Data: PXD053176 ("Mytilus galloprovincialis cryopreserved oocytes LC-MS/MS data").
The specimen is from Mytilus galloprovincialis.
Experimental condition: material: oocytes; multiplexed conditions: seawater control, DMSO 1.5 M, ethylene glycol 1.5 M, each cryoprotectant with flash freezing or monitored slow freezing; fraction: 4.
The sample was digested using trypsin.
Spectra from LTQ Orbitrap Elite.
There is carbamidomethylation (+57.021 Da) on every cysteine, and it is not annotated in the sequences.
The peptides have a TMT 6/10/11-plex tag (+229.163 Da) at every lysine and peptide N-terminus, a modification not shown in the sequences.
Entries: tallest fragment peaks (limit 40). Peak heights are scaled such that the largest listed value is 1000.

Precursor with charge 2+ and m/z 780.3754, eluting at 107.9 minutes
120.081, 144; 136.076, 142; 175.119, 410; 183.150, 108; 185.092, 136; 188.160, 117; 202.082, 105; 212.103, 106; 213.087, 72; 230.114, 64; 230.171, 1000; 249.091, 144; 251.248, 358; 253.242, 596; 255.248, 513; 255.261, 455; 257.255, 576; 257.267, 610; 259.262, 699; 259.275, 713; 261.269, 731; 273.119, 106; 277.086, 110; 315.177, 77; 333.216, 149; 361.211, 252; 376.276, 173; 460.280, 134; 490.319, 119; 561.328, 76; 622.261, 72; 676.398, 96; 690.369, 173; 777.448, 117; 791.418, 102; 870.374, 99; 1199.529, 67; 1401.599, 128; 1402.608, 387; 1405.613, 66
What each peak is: 175.119 is y1 +R, 622.261 is y5, 870.374 is y7 +TF, 1199.529 is y10 +VTE, 361.211 is b1 +M, 460.280 is b2 +V, 561.328 is b3 +T, 690.369 is b4 +E, 791.418 is b5 +T, 273.119 is y2-NH3, 333.216 is a1, 120.081 is F immonium, 230.171 is whole tag
Interpretation: MVTETFNSMDR, probability 0.99
Modified residues: only the fixed ones
Formula: C62[13C]4H107N16[15N]O22S2
Backbone bonds with an ion: 7 of 10
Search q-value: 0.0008
From protein: alanine transaminase (MGAL_10B083291, A0A8B6CBI6)
Location: 405-415
Species: Mytilus galloprovincialis
Stretches of unproven order: N7-D10